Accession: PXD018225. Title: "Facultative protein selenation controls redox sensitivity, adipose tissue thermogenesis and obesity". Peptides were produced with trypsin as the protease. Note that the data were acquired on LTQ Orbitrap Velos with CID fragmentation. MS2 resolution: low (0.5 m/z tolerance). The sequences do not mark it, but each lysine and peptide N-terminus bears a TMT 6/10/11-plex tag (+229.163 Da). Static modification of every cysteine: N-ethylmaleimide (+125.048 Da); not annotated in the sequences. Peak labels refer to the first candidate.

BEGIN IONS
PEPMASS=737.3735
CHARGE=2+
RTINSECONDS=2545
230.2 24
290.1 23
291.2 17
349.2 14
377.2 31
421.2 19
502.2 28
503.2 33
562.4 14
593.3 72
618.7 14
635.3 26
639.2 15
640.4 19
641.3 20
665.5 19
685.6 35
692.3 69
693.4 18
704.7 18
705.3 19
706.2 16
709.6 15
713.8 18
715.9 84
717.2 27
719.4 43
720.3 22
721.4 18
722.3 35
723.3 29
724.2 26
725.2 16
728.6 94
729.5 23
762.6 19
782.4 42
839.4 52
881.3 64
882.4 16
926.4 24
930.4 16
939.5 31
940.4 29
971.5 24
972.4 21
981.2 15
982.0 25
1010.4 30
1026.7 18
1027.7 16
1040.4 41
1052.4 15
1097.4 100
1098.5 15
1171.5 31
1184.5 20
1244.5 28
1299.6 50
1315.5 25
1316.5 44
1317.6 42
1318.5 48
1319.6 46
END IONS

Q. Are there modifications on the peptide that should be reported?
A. Nope.

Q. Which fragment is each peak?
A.
m/z 635.3: y5
m/z 782.4: y6 +F
m/z 881.3: y7 +V
m/z 1010.4: y8 +E
m/z 1097.4: y9 +S
m/z 377.2: b1 +F
m/z 593.3: b3 +SE
m/z 692.3: b4 +V
m/z 839.4: b5 +F
m/z 926.4: b6 +S
m/z 1040.4: b7 +N
m/z 1171.5: b8 +M
m/z 1299.6: b9 +Q
m/z 349.2: a1
m/z 728.6: prec-H2O++
m/z 693.4: b4 13C
m/z 882.4: y7 13C
m/z 1098.5: y9 13C

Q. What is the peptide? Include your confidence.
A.
* FSEVFSNMQR (99%)

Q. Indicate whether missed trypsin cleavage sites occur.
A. No site was missed.